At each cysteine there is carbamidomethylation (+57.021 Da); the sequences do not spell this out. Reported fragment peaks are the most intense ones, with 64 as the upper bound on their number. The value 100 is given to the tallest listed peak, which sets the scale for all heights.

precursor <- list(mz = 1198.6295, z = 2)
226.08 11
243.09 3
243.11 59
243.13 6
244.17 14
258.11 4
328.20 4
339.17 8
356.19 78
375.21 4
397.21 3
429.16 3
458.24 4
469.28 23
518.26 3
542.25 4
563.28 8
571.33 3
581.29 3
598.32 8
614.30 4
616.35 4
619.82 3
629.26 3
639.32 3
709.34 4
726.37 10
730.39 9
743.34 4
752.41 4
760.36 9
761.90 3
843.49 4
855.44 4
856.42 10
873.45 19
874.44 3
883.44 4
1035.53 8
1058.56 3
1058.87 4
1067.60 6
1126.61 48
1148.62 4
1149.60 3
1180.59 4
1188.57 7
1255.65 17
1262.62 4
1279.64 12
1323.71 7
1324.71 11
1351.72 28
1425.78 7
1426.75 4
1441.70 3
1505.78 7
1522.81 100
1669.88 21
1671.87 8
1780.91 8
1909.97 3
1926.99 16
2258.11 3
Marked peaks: 244.17 y2; 375.21 y3; 616.35 y5; 730.39 y6; 843.49 y7; 1126.61 y9; 1255.65 y10; 1425.78 y12; 1522.81 y13; 761.90 y13^2+; 1669.88 y14; 1926.99 y16; 243.11 b2; 356.19 b3; 469.28 b4; 598.32 b5; 726.37 b6; 873.45 b7; 619.82 y10-NH3^2+; 1351.72 y11-NH3; 1505.78 y13-NH3; 1780.91 y15-NH3; 1909.97 y16-NH3; 226.08 b2-NH3; 339.17 b3-NH3; 581.29 b5-NH3; 709.34 b6-NH3; 855.44 b7-H2O; 856.42 b7-NH3; 328.20 a3; 243.13 int IE; 258.11 int EQ; 397.21 int PGIE; 518.26 int IEQF; 752.41 int PWLNQI
Top candidate: NQLIEQFPGIEPWLNQIMPK isolated at M+1 (90%)
PTMs: none | Share of listed intensity explained: 79% | Bonds covered: 14 of 19 | From protein: Malignant T-cell-amplified sequence 1 (MCTS1, Q9ULC4) | Species: Homo sapiens | Neutral mass: 2395.244 Da (M+1 peak) | Order not fixed by the main ion series: N1-Q2, G9-I10, P12-W13, Q16-I17, P19-K20

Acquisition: The specimen is from Homo sapiens. Sample conditions: material: lung tissue; clinical group: lung adenocarcinoma tumor; method: nanoLC-MS/MS, Q Exactive Plus, data-dependent, label-free. The proteins had been digested by trypsin. Fragmentation was carried out by HCD.